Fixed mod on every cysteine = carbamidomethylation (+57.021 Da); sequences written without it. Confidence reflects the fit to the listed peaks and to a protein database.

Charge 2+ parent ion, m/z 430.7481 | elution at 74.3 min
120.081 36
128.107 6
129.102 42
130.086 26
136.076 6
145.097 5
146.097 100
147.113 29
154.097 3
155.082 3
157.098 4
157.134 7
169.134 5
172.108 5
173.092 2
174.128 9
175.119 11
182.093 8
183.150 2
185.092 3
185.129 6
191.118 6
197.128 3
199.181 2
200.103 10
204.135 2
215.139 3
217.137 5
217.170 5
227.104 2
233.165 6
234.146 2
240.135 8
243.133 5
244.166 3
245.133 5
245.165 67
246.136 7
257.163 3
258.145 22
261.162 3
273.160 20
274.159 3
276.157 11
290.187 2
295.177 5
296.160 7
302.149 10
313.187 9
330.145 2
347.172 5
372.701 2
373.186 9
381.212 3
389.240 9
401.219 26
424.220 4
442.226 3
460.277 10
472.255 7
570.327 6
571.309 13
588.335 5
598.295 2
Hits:
* (+26.02)-VFQALEK (prob. 85%)
Modifications: an acetaldehyde adduct on the N-terminus | Mass error: +1.5 ppm | Bond coverage: 5 of 6 | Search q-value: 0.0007 | Precursor neutral mass: 859.482 Da
Labelled peaks:
120.081 36 imm F
128.107 6 ?
129.102 42 y1-H2O
130.086 26 y1-NH3
136.076 6 ?
145.097 5 ?
146.097 100 ?
147.113 29 y1
154.097 3 ?
155.082 3 ?
157.098 4 ?
157.134 7 internal AL-CO
169.134 5 ?
172.108 5 internal QA-CO
173.092 2 ?
174.128 9 ?
175.119 11 ?
182.093 8 ?
183.150 2 ?
185.092 3 ?
185.129 6 internal AL
191.118 6 ?
197.128 3 ?
199.181 2 ?
200.103 10 internal QA
204.135 2 ?
215.139 3 internal LE-CO
217.137 5 ?
217.170 5 ?
227.104 2 ?
233.165 6 ?
234.146 2 ?
240.135 8 ?
243.133 5 internal LE
244.166 3 ?
245.133 5 ?
245.165 67 a2
246.136 7 ?
257.163 3 ?
258.145 22 y2-H2O
261.162 3 ?
273.160 20 b2
274.159 3 ?
276.157 11 y2
290.187 2 ?
295.177 5 ?
296.160 7 ?
302.149 10 ?
313.187 9 internal QAL
330.145 2 ?
347.172 5 internal FQA
372.701 2 ?
373.186 9 ?
381.212 3 ?
389.240 9 y3
401.219 26 b3
424.220 4 ?
442.226 3 ?
460.277 10 y4
472.255 7 b4
570.327 6 y5-H2O
571.309 13 y5-NH3
588.335 5 y5
598.295 2 ?

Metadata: The protease used was trypsin. Fragment spectra were generated by HCD and measured on Q Exactive.